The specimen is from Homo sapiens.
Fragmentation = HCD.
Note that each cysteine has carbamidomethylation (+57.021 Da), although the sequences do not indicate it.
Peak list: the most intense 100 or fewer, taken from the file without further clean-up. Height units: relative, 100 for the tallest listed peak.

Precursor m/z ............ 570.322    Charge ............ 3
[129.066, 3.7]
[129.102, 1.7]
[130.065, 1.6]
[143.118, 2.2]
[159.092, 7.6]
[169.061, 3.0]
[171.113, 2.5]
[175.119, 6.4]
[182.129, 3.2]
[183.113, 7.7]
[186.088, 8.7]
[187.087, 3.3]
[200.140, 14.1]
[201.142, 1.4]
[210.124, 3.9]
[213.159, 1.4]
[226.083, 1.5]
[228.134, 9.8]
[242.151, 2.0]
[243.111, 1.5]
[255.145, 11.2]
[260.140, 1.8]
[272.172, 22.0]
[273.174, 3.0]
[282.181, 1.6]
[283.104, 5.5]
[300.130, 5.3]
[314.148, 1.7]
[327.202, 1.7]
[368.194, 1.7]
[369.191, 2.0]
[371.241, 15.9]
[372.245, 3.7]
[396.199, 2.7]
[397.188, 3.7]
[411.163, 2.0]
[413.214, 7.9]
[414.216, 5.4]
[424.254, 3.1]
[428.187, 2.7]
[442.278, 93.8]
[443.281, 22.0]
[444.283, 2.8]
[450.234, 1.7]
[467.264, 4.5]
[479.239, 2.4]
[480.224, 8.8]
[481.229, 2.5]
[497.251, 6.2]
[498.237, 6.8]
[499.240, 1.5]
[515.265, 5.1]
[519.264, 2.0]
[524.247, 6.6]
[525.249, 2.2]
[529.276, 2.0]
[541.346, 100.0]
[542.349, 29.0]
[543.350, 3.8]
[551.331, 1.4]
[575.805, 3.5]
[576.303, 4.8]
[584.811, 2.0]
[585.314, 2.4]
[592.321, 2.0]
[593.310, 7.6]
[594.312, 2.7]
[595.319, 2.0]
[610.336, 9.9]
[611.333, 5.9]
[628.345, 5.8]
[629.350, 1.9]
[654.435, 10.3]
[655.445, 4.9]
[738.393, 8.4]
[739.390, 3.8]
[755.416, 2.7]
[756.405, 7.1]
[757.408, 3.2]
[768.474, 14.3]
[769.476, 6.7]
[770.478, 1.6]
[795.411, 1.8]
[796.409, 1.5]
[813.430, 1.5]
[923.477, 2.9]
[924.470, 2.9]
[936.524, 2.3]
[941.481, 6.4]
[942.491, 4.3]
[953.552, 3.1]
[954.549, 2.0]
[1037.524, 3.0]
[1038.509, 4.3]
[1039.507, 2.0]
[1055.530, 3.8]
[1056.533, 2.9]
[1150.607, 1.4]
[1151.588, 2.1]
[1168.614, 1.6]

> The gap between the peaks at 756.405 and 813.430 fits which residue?
Gap 57.025: glycine (G), residue mass 57.021.

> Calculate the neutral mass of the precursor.
The value is 1707.944 Da, the product of (m/z − 1.00728) and 3.

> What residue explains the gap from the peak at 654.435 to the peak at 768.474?
The residue mass of asparagine (N) is 114.043, which matches the gap of 114.039.

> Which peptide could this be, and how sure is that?
QVWTLQGQNLVAVPR (99%)

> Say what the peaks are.
143.118: int(VA-CO); 159.092: W immonium; 171.113: int(VA); 175.119: y1; 186.088: int(QG); 200.140: a2; 201.142: a2+i; 210.124: b2-H2O; 213.159: int(LV); 228.134: b2; 242.151: int(LQ); 243.111: int(QN); 255.145: y2-NH3; 272.172: y2; 273.174: y2+i; 300.130: int(GQN); 314.148: int(QGQ); 327.202: int(NLV); 371.241: y3; 372.245: y3+i; 396.199: b3-H2O; 397.188: b3-NH3; 413.214: int(GQNL); 428.187: int(QGQN); 442.278: y4; 443.281: y4+i; 444.283: y4+2i; 497.251: b4-H2O; 498.237: b4-NH3; 499.240: b4-NH3+i; 515.265: b4; 529.276: int(WTLQ); 541.346: y5; 542.349: y5+i; 543.350: y5+2i; 610.336: b5-H2O; 628.345: b5; 629.350: b5+i; 654.435: y6; 655.445: y6+i; 738.393: b6-H2O; 739.390: b6-H2O+i; 756.405: b6; 757.408: b6+i; 768.474: y7; 769.476: y7+i; 770.478: y7+2i; 795.411: b7-H2O; 796.409: b7-H2O+i; 813.430: b7; 923.477: b8-H2O; 936.524: y9-NH3; 941.481: b8; 942.491: b8+i; 953.552: y9; 954.549: y9+i; 1037.524: b9-H2O; 1038.509: b9-NH3; 1039.507: b9-NH3+i; 1055.530: b9; 1056.533: b9+i; 1150.607: b10-H2O; 1151.588: b10-NH3; 1168.614: b10

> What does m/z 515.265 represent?
Ion: b4. m/z: 515.265. Corresponds to the first 4 residues (QVWT), charge 1+.

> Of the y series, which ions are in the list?
y1, y2, y3, y4, y5, y6, y7 and y9.

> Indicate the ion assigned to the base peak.
m/z 541.346 = y5; the last 5 residues (VAVPR), charge 1+.

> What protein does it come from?
Interleukin-36 gamma (IL36G, Q9NZH8), residues 33 to 47.